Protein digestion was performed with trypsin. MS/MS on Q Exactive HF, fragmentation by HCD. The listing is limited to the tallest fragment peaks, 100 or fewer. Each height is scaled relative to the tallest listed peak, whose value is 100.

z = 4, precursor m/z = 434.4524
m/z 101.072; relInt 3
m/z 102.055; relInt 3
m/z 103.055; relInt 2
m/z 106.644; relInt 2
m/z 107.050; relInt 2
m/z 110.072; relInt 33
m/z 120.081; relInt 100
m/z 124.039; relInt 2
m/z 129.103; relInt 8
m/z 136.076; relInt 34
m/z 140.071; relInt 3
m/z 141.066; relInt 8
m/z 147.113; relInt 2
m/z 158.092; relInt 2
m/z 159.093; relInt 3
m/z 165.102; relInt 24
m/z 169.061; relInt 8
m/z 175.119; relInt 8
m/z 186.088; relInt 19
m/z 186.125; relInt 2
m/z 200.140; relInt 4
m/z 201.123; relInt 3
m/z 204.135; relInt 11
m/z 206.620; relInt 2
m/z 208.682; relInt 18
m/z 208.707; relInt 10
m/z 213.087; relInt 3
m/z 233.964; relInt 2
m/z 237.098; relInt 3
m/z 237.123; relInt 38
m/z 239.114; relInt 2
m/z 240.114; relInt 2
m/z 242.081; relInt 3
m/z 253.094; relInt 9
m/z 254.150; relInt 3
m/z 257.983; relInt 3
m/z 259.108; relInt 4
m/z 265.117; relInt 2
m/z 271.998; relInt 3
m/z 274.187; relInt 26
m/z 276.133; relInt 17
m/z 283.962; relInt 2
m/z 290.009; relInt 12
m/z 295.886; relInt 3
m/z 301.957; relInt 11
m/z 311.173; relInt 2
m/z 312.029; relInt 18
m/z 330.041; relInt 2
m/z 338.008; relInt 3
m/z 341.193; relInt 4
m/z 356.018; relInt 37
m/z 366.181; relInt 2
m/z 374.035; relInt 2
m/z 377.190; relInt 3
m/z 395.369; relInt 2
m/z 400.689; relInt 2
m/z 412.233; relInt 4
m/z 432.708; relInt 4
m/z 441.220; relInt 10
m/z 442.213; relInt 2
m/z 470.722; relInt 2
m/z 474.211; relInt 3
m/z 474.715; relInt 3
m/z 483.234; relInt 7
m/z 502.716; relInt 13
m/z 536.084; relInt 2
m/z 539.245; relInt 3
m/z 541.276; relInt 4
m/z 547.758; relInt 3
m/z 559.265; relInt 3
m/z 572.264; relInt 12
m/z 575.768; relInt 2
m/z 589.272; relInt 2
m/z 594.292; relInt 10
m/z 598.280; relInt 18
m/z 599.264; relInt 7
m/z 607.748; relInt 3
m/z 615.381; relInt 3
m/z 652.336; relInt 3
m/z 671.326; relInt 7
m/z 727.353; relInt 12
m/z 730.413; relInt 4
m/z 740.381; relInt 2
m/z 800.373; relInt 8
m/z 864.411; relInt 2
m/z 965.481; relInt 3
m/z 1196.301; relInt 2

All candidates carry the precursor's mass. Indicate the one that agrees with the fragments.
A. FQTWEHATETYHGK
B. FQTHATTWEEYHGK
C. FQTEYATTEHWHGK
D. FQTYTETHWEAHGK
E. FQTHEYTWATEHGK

D
Matches (b and y ions) = 4 for A, 6 for B, 4 for C, 13 for D and 4 for E.

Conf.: very high, 99%
Annotated peaks:
147.113 → y1
204.135 → y2
341.193 → y3
412.233 → y4
206.620 → y4++
541.276 → y5
727.353 → y6
864.411 → y7
432.708 → y7++
483.234 → y8++
547.758 → y9++
598.280 → y10++
276.133 → b2
129.103 → y1-H2O
186.125 → y2-H2O
474.715 → y8-NH3++
539.245 → y9-NH3++
589.272 → y10-H2O++
259.108 → b2-NH3
101.072 → imm(Q)
102.055 → imm(E)
110.072 → imm(H)
120.081 → imm(F)
136.076 → imm(Y)
159.093 → imm(W)